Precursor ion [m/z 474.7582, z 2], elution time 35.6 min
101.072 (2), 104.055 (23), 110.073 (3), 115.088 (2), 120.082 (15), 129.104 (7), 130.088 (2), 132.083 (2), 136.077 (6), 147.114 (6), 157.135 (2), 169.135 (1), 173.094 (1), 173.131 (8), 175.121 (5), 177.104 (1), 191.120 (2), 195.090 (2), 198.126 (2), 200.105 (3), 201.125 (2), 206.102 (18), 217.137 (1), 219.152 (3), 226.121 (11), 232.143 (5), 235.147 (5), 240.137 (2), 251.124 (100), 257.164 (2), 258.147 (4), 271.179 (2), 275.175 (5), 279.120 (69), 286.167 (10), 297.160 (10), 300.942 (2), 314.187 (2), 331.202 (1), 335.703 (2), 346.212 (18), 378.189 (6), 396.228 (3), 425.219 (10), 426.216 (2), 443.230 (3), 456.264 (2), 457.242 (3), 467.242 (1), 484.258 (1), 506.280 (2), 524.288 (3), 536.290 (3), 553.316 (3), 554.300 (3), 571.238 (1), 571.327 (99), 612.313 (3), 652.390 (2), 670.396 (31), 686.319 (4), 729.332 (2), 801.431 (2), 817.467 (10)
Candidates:
- MFVPQAQK (near certain)
Modified residues: none
Chemical formula: C43H69N11O11S
Intensity explained: 80%
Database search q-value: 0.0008
Matched peaks: [(147.114, "y1"), (275.175, "y2"), (346.212, "y3"), (571.327, "y5"), (286.167, "y5 2+"), (670.396, "y6"), (335.703, "y6 2+"), (817.467, "y7"), (279.120, "b2"), (378.189, "b3"), (129.104, "y1-H2O"), (130.088, "y1-NH3"), (257.164, "y2-H2O"), (258.147, "y2-NH3"), (456.264, "y4-H2O"), (457.242, "y4-NH3"), (554.300, "y5-NH3"), (251.124, "a2"), (198.126, "int(PQ-CO)"), (200.105, "int(QA)"), (226.121, "int(PQ)"), (297.160, "int(PQA)"), (396.228, "int(VPQA)"), (425.219, "int(PQAQ)"), (101.072, "imm(Q)"), (104.055, "imm(M)"), (120.082, "imm(F)")]

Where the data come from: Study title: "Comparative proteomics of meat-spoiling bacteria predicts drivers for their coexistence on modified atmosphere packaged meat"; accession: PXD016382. Sample details: material: bacterial cells; medium: meat simulation medium; time: exponential growth phase. Protein digestion was performed with trypsin. Acquired on Q Exactive HF-X with HCD.